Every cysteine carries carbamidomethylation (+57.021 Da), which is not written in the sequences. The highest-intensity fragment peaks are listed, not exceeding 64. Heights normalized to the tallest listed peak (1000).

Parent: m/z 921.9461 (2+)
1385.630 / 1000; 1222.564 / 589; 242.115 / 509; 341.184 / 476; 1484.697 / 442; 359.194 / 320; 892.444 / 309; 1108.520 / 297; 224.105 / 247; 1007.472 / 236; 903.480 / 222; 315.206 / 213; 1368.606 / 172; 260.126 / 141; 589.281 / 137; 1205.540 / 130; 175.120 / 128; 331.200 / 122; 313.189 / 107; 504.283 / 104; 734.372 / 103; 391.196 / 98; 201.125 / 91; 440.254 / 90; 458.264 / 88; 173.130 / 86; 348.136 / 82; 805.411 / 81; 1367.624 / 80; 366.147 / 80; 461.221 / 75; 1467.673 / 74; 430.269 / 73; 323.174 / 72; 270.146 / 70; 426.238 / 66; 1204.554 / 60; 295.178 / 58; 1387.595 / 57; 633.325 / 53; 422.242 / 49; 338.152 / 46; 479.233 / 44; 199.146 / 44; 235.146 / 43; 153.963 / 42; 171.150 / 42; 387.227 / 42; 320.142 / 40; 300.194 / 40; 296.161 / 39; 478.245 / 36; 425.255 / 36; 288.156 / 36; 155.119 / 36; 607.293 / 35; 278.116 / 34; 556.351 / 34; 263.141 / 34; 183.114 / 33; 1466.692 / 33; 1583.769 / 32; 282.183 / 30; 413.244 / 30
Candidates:
  ASTVVYNTDSATELSER	firm, 99%
PTMs: none
Molecular formula: C76H123N21O32
Bond coverage: 13 of 16
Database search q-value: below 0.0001
Neutral mass: 1841.878 Da
Peak annotations: 1385.630 is y(12), 1222.564 is y(11), 242.115 is b(3)-H2O, 341.184 is b(4)-H2O, 1484.697 is y(13), 359.194 is b(4), 892.444 is y(8), 1108.520 is y(10), 1007.472 is y(9), 1368.606 is y(12)-NH3, 260.126 is b(3), 1205.540 is y(11)-NH3, 175.120 is y(1), 331.200 is a(4), 504.283 is y(4), 734.372 is y(6), 391.196 is y(3), 201.125 is internal-TV, 440.254 is b(5)-H2O, 458.264 is b(5), 173.130 is internal-TV-CO, 805.411 is y(7), 1367.624 is y(12)-H2O, 1467.673 is y(13)-NH3, 430.269 is a(5), 270.146 is internal-STV-H2O, 1204.554 is y(11)-H2O, 633.325 is y(5), 199.146 is internal-VV, 235.146 is internal-VY-CO, 171.150 is internal-VV-CO, 387.227 is internal-STVV, 300.194 is internal-TVV, 288.156 is internal-STV, 278.116 is internal-YN, 263.141 is internal-VY, 183.114 is internal-TV-H2O, 1466.692 is y(13)-H2O, 1583.769 is y(14), 282.183 is internal-TVV-H2O

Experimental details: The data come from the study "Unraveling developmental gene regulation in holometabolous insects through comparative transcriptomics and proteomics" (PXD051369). Sample origin: Bombyx mori. Experimental condition: material: whole animal; time: egg, freshly laid (white); stage: egg. Protease: trypsin. Instrument: Orbitrap Exploris 480 (fragmentation by HCD).